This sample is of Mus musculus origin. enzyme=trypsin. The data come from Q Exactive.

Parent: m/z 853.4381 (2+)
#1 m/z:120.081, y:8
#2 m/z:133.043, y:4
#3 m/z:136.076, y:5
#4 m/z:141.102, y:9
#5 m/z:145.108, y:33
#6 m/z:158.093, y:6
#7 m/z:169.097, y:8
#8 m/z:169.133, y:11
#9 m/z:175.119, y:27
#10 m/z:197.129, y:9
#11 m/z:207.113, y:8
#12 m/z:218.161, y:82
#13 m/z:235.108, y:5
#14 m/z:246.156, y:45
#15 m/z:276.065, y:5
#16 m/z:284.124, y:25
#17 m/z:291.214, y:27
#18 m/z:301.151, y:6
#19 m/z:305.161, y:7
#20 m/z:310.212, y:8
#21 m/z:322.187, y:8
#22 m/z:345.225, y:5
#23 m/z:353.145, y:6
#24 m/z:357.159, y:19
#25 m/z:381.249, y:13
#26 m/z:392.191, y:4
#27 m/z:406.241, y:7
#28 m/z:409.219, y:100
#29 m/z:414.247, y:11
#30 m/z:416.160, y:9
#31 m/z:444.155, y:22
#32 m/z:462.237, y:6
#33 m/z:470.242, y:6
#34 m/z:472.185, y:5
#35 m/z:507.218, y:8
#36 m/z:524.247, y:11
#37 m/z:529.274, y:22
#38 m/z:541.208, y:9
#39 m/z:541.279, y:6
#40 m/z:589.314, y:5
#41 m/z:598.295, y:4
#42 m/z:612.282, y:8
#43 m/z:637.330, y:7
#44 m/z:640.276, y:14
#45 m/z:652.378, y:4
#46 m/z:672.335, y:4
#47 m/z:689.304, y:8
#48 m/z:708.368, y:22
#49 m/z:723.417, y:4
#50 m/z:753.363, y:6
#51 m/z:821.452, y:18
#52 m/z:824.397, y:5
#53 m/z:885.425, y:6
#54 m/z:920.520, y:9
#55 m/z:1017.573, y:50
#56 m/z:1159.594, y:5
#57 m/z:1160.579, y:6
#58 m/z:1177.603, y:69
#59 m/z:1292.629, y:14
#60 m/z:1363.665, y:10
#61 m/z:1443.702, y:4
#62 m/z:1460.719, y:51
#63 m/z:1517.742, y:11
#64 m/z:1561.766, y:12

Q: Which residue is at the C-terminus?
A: The residue is arginine (R).

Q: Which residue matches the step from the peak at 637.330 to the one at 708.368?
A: The gap equals 71.038 and corresponds to alanine (A), which has a residue mass of 71.037.

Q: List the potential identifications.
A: [iTRAQ4plex]-TPADC[Carbamidomethyl]PVIAIDSFR (prob. 0.99)

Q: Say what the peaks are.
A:
  175.119 y1
  322.187 y2
  409.219 y3
  524.247 y4
  637.330 y5
  708.368 y6
  821.452 y7
  920.520 y8
  1017.573 y9
  1177.603 y10
  1292.629 y11
  1363.665 y12
  1460.719 y13
  246.156 b1
  414.247 b3
  529.274 b4
  689.304 b5
  885.425 b7
  158.093 y1-NH3
  305.161 y2-NH3
  392.191 y3-NH3
  507.218 y4-NH3
  1159.594 y10-H2O
  1160.579 y10-NH3
  1443.702 y13-NH3
  218.161 a1
  141.102 internal PA-CO
  169.097 internal PA
  169.133 internal PV-CO
  197.129 internal PV
  207.113 internal SF-CO
  235.108 internal SF
  276.065 internal DC[Carbamidomethyl]
  284.124 internal PAD
  310.212 internal PVI
  357.159 internal C[Carbamidomethyl]PV
  381.249 internal PVIA
  444.155 internal PADC[Carbamidomethyl]
  470.242 internal C[Carbamidomethyl]PVI
  472.185 internal DC[Carbamidomethyl]PV
  541.208 internal PADC[Carbamidomethyl]P
  640.276 internal PADC[Carbamidomethyl]PV
  120.081 Imm-F
  133.043 Imm-C(cam)
  145.108 whole tag

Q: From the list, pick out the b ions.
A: b1, b3, b4, b5 and b7.

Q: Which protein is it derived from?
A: Endoplasmic reticulum resident protein 44 (Erp44, Q9D1Q6), residues 314 to 327.